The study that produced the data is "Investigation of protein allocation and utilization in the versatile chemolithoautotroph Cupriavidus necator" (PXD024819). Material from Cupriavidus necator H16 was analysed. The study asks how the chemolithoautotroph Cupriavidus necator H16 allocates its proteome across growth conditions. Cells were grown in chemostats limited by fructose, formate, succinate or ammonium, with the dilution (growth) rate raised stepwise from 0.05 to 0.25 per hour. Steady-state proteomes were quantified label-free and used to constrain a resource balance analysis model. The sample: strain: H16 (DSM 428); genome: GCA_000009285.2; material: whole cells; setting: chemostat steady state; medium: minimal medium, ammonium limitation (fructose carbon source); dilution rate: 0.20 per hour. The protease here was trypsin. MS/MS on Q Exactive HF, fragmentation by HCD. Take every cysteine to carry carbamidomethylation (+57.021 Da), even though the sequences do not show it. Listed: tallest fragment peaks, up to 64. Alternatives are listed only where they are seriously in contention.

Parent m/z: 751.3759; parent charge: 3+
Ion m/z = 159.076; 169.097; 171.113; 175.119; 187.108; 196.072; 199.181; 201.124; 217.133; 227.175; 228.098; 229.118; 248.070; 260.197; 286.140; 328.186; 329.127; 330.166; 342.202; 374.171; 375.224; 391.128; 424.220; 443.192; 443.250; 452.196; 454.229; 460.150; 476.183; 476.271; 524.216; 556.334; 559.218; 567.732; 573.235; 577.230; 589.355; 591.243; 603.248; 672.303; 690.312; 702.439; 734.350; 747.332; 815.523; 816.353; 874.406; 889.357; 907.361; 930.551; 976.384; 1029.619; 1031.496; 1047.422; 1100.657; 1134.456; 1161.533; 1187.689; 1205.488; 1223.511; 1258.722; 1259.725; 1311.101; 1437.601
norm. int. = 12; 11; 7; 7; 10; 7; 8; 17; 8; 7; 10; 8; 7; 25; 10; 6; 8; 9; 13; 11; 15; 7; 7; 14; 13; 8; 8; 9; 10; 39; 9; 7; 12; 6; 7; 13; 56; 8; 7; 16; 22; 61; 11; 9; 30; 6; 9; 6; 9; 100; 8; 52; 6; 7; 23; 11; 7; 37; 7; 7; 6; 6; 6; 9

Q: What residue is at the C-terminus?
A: Lysine, symbol K.

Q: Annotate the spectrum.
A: 260.20 y2 +IK, 375.22 y3 +D, 476.27 y4 +T, 589.36 y5 +I, 702.44 y6 +I, 815.52 y7 +I, 930.55 y8 +D, 1029.62 y9 +V, 1100.66 y10 +A, 1187.69 y11 +S, 1258.72 y12 +A, 187.11 b2 +VS, 476.18 b4 +CE, 577.23 b5 +T, 690.31 b6 +L, 747.33 b7 +G, 907.36 b8 +C, 1223.51 b12, 1437.60 b14 +VD, 169.10 b2-H2O, 329.13 b3-H2O, 559.22 b5-H2O, 672.30 b6-H2O, 889.36 b8-H2O, 976.38 b9-H2O, 1047.42 b10-H2O, 1134.46 b11-H2O, 1205.49 b12-H2O, 159.08 internal SA, 171.11 internal LG, 199.18 internal II-CO, 201.12 internal DI-CO, 227.18 internal II, 229.12 internal DI, 248.07 internal SC, 286.14 internal AVD, 328.19 internal VDI, 330.17 internal ITD, 342.20 internal DII, 391.13 internal CET, 443.25 internal IITD, 1259.73 y12 M+1

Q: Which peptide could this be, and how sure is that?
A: VSCETLGCSASAVDIIITDIK (0.99)